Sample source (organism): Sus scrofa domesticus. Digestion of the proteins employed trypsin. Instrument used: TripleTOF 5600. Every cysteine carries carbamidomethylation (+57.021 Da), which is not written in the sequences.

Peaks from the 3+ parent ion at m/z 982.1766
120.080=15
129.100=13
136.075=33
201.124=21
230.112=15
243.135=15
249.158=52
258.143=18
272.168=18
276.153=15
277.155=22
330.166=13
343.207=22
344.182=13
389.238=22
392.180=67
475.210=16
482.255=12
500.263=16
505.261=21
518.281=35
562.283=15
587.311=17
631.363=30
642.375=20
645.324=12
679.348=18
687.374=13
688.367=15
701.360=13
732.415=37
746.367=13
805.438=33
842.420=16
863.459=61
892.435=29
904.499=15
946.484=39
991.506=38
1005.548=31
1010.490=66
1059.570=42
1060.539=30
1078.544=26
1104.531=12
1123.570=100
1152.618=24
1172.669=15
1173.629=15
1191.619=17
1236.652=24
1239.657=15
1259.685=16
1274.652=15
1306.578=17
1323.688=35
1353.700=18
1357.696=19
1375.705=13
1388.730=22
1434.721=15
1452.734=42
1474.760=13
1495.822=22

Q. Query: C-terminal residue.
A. It is lysine (K).

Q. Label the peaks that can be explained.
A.
276.153 → y2
389.238 → y3
518.281 → y4
631.363 → y5
732.415 → y6
863.459 → y7
1010.490 → y8
1123.570 → y9
1236.652 → y10
1323.688 → y11
1452.734 → y12
277.155 → b2
392.180 → b3
505.261 → b4
562.283 → b5
892.435 → b8
991.506 → b9
1078.544 → b10
1191.619 → b11
258.143 → y2-H2O
500.263 → y4-H2O
946.484 → y8-CH4SO
1059.570 → y9-CH4SO
1259.685 → y11-CH4SO
1388.730 → y12-CH4SO
1434.721 → y12-H2O
645.324 → b6-H2O
746.367 → b7-H2O
1060.539 → b10-H2O
1173.629 → b11-H2O
1274.652 → b12-H2O
1375.705 → b13-H2O
1474.760 → b14-H2O
249.158 → a2
201.124 → SL internal
230.112 → TQ internal
243.135 → LE internal
330.166 → TVE internal
344.182 → TLE internal
136.075 → imm(Y)

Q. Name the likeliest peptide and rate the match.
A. YLDLGTTQVSLTTVESILM(ox)MTLELEK, probability 0.95

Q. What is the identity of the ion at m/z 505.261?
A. The peak at m/z 505.261 is assigned to b4, which represents the first 4 residues (YLDL), charge 1+.

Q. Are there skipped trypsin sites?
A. None.

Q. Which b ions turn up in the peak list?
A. b2, b3, b4, b5, b8, b9, b10 and b11.

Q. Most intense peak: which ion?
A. For m/z 1123.570, the assignment is y9: the last 9 residues (LMMTLELEK), charge 1+.